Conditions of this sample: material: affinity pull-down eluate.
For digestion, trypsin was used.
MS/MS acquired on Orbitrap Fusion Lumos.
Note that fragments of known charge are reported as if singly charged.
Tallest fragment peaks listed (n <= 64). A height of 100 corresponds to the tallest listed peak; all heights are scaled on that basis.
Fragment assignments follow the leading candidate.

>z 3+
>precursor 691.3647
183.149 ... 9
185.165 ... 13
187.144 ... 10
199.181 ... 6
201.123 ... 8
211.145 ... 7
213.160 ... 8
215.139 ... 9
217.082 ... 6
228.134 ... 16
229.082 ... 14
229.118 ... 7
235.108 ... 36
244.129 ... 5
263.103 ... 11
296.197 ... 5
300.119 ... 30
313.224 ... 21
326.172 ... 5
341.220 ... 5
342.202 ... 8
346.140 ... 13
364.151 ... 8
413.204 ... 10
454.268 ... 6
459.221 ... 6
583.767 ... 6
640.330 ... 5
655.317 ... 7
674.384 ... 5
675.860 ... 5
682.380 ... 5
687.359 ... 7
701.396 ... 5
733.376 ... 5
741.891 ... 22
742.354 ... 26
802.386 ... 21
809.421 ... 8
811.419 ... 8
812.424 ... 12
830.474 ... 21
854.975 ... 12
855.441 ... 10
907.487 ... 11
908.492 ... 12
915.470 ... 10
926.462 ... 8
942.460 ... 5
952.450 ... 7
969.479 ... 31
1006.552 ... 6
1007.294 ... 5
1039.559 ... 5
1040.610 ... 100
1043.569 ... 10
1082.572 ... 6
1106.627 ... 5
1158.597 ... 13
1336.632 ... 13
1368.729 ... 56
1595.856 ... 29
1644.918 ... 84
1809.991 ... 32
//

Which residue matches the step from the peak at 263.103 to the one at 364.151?
Peak-to-peak difference 101.048; matches threonine (T), residue mass 101.048.

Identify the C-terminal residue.
Arginine [R].

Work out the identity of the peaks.
235.108 = a2 | 263.103 = b2 | 326.172 = internal PLD | 341.220 = internal LLN | 342.202 = internal IDL | 346.140 = b3-H2O | 364.151 = b3 | 454.268 = internal PLDK | 459.221 = b4-H2O | 675.860 = y11-H2O++ | 682.380 = internal PLDKID | 687.359 = y5 | 733.376 = y12-NH3++ | 741.891 = y12++ | 802.386 = y6 | 854.975 = y14++ | 915.470 = y7 | 1043.569 = y8 | 1158.597 = y9 | 1368.729 = y11 | 1595.856 = y13 | 1809.991 = y15

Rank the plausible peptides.
DFTLLNPLDKIDLDFHR
How sure: 0.99
Competing matches: none